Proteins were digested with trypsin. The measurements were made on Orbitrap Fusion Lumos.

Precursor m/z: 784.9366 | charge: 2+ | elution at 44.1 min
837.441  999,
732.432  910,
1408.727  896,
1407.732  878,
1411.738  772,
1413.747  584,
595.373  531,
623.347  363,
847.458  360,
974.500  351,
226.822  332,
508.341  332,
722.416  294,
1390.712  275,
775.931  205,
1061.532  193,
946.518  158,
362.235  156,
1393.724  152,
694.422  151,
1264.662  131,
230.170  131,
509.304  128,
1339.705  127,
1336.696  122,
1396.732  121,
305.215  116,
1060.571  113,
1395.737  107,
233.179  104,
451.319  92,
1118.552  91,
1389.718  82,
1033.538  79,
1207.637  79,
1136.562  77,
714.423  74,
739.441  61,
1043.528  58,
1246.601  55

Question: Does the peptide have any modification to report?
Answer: The answer is yes: a TMTpro tag on the N-terminus and a TMTpro tag on K9.

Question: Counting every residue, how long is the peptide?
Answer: 9 residues in total.

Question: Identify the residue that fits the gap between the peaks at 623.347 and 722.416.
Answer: With a residue mass of 99.068, valine (V) matches the gap of 99.069.

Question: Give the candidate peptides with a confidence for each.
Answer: (tmtpro)-GFNVDHSGK(tmtpro)
Reliability: 99%
Not ruled out: -

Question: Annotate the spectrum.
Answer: 451.319 is y(1) | 508.341 is y(2) | 595.373 is y(3) | 732.432 is y(4) | 847.458 is y(5) | 946.518 is y(6) | 1060.571 is y(7) | 1207.637 is y(8) | 362.235 is b(1) | 509.304 is b(2) | 623.347 is b(3) | 722.416 is b(4) | 837.441 is b(5) | 974.500 is b(6) | 1061.532 is b(7) | 1118.552 is b(8) | 714.423 is y(4)-H2O | 1043.528 is b(7)-H2O | 694.422 is a(4) | 1033.538 is a(7) | 775.931 is precursor-H2O++ | 305.215 is whole tag

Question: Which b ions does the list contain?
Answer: b1, b2, b3, b4, b5, b6, b7 and b8.

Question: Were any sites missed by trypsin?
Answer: None present.

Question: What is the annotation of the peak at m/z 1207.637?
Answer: The ion y(8) gives the peak at m/z 1207.637; it corresponds to the last 8 residues (FNVDHSGK), charge 1+.

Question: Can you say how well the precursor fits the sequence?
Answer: Calculated m/z: 784.9375; error: -1.1 ppm.